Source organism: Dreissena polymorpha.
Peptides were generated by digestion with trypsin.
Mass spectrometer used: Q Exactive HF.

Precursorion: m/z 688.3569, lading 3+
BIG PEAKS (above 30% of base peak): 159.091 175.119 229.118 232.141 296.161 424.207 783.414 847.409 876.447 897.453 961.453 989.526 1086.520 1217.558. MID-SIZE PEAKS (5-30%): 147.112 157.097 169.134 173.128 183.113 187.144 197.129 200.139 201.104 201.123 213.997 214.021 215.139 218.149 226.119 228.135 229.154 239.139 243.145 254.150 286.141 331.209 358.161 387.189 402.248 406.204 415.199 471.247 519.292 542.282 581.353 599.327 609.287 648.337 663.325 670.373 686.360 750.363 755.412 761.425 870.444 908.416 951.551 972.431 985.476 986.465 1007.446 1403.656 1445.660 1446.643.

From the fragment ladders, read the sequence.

Precursor m/z 688.3569, charge 3+, neutral mass 2062.049 Da.

y-ion series, C-terminus onward, starting at 19.018 (water plus a proton):
y1 175.119: +156.101 = R
y2 232.141: +57.022 = G
y3 331.209: +99.068 = V
y4 402.248: +71.039 = A
y6 663.325: +261.077 = a gap, perhaps C(+57.02) + T, or M(+15.99) + N
y7 750.363: +87.038 = S
y8 847.409: +97.046 = P
y9 961.453: +114.044 = N
Mass difference, last y ion to MH+: 1101.60 = a gap, left open

b series, N-terminal end first, starting from the mass of a proton (1.007):
b2 243.145: +242.138 = a gap, perhaps E + L/I, or K + N
b3 406.204: +163.059 = Y
b4 519.292: +113.088 = L/I
b5 648.337: +129.045 = E
b6 761.425: +113.088 = L/I
b7 876.447: +115.022 = D
b8 989.526: +113.079 = L/I

From b 989.526, y 961.453 and the neutral mass: 113.08 = L/I

These steps get as far as [gap 242.138]YLELDLLNPS[gap 261.077]AVGR, leaving the gaps open. L = Leu or Ile.

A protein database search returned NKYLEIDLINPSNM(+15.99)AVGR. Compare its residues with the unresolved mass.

242.138 Da is NK, whose residues add up to 242.138.
261.077 Da is NM(+15.99), whose residues add up to 261.078.
Whole peptide: calculated 2062.052 Da, measured 2062.049.

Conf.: 0.99
Fragment annotation: 175.119 y1, 226.119 b2-NH3, 228.135 int. AVG, 232.141 y2, 243.145 b2, 331.209 y3, 358.161 int. EID, 402.248 y4, 406.204 b3, 415.199 y8-H2O++, 424.207 y8++, 471.247 int. LEID, 519.292 b4, 599.327 y6-CH4SO, 648.337 b5, 663.325 y6, 686.360 y7-CH4SO, 750.363 y7, 761.425 b6, 783.414 y8-CH4SO, 847.409 y8, 876.447 b7, 897.453 y9-CH4SO, 961.453 y9, 989.526 b8